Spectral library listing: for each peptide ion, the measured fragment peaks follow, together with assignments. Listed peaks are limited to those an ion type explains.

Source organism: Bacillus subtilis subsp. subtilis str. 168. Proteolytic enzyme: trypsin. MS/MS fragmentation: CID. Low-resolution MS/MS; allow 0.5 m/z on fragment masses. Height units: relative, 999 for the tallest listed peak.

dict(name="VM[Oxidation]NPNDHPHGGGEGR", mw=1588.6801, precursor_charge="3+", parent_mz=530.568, ions=[(232.1, 37, "y(2)"), (247.1, 67, "b(2)"), (383.6, 23, "y(8)^2+"), (441.2, 24, "b(4)-NH3"), (497.7, 181, "y(14)^3+"), (509.4, 274, "y(10)^2+"), (567.0, 33, "y(11)^2+"), (615.5, 517, "y(12)^2+ or b(12)^2+"), (663.6, 140, "y(13)-H2O^2+ or y(13)-NH3^2+"), (672.5, 999, "y(13)^2+"), (680.0, 123, "b(13)^2+"), (687.3, 29, "b(6)"), (688.4, 14, "b(6) isotope"), (746.0, 55, "y(14)^2+"), (766.4, 32, "y(8)"), (767.5, 16, "y(8) isotope")])
Posterior probability: 0.99

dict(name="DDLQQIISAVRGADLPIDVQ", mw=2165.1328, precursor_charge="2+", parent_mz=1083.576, ions=[(326.2, 55, "b(3)-H2O"), (571.4, 513, "y(5)"), (684.5, 115, "y(6)"), (696.5, 31, "b(6)-NH3"), (713.6, 72, "b(6)"), (781.5, 40, "y(7)-H2O"), (808.5, 33, "b(7)-H2O"), (826.5, 77, "b(7)"), (827.6, 46, "b(7) isotope"), (853.7, 24, "y(8)-NH3"), (913.6, 43, "b(8)"), (927.6, 54, "y(9)"), (928.8, 35, "y(9) isotope"), (966.7, 50, "b(9)-H2O"), (984.6, 25, "b(9)"), (1010.9, 402, "b(19)^2+"), (1065.5, 135, "b(10)-H2O"), (1182.7, 84, "y(11)"), (1183.9, 57, "y(11) isotope"), (1239.8, 159, "b(11)"), (1240.8, 54, "b(11) isotope"), (1253.8, 91, "y(12)"), (1254.8, 42, "y(12) isotope"), (1340.9, 261, "y(13)"), (1341.9, 100, "y(13) isotope"), (1367.9, 212, "b(13)"), (1368.9, 88, "b(13) isotope"), (1454.1, 75, "y(14)"), (1455.1, 42, "y(14) isotope"), (1482.9, 225, "b(14)"), (1484.0, 121, "b(14) isotope"), (1596.0, 999, "b(15)"), (1597.0, 587, "b(15) isotope"), (1921.2, 45, "b(18)"), (1922.2, 39, "b(18) isotope")])
Posterior probability: 0.99

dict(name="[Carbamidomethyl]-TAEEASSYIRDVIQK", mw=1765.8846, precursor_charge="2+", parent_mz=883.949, ions=[(275.2, 76, "y(2)"), (359.1, 117, "b(3)"), (388.4, 112, "y(3)"), (487.5, 220, "y(4)"), (488.4, 230, "b(4)"), (559.3, 211, "b(5)"), (602.3, 129, "y(5)"), (705.0, 257, "y(12)^2+"), (758.6, 335, "y(6)"), (759.6, 207, "y(6) isotope"), (769.7, 352, "y(13)^2+"), (805.3, 163, "y(14)^2+"), (871.6, 357, "y(7)"), (875.0, 521, "prec-H2O^2+"), (1034.8, 228, "y(8)"), (1035.8, 157, "y(8) isotope"), (1121.8, 281, "y(9)"), (1122.7, 232, "y(9) isotope"), (1165.7, 231, "b(10)"), (1166.7, 93, "b(10) isotope"), (1208.8, 404, "y(10)"), (1209.9, 262, "y(10) isotope"), (1279.8, 493, "y(11)"), (1280.7, 790, "b(11)"), (1281.8, 325, "b(11) isotope"), (1379.8, 596, "b(12)"), (1380.9, 308, "b(12) isotope"), (1408.8, 184, "y(12)"), (1409.8, 171, "y(12) isotope"), (1492.8, 999, "b(13)"), (1493.9, 823, "b(13) isotope"), (1537.9, 120, "y(13)"), (1538.9, 77, "y(13) isotope"), (1620.9, 404, "b(14)"), (1621.9, 261, "b(14) isotope")])
Posterior probability: 0.90